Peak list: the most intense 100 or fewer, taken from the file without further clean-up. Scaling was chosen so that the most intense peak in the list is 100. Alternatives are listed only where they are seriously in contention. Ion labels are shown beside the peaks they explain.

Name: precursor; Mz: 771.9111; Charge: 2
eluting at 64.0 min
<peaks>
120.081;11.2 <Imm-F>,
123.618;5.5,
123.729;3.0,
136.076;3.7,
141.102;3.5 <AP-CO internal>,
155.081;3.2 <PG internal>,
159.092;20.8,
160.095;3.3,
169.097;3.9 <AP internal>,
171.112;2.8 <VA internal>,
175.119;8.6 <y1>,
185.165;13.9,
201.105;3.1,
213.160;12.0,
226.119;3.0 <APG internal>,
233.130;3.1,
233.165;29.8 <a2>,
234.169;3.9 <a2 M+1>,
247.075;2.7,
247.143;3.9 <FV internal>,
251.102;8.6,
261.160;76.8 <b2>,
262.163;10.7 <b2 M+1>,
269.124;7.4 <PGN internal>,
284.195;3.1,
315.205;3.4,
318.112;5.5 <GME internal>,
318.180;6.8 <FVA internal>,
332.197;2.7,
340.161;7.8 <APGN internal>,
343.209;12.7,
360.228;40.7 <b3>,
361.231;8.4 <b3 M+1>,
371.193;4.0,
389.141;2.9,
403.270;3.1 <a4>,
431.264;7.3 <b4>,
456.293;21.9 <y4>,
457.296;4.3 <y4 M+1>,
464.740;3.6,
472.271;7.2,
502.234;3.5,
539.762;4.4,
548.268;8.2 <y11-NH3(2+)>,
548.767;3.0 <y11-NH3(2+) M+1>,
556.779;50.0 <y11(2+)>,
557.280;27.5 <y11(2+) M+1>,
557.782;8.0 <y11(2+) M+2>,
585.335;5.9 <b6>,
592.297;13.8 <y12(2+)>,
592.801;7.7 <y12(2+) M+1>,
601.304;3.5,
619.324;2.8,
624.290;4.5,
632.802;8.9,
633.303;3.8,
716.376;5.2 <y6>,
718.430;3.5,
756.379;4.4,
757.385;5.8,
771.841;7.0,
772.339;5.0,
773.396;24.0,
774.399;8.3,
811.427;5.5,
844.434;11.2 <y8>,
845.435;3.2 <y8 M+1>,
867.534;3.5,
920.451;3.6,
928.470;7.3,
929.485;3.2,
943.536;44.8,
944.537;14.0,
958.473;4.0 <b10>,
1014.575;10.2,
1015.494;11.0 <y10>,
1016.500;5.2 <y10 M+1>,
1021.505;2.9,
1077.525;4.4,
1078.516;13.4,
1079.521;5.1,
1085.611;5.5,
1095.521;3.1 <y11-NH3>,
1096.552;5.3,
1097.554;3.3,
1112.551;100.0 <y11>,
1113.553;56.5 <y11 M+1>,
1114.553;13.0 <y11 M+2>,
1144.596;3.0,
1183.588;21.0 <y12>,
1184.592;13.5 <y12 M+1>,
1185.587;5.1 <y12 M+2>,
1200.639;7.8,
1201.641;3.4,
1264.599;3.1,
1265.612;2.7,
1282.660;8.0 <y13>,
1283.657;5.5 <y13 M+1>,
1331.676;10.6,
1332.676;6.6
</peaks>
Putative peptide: LFVAPGNAGMEPLAR
Match probability: 0.98
PTMs: none
Mass error: +3.4 ppm
Bonds covered: 10 of 14
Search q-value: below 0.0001
Organism: Paracoccus denitrificans

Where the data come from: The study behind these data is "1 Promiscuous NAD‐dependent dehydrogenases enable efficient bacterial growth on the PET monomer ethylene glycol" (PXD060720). Origin (species): Paracoccus denitrificans SD1. Recorded for this sample: material: cells. The protease used was trypsin. Note that the data were acquired on Orbitrap Exploris 480 with HCD fragmentation.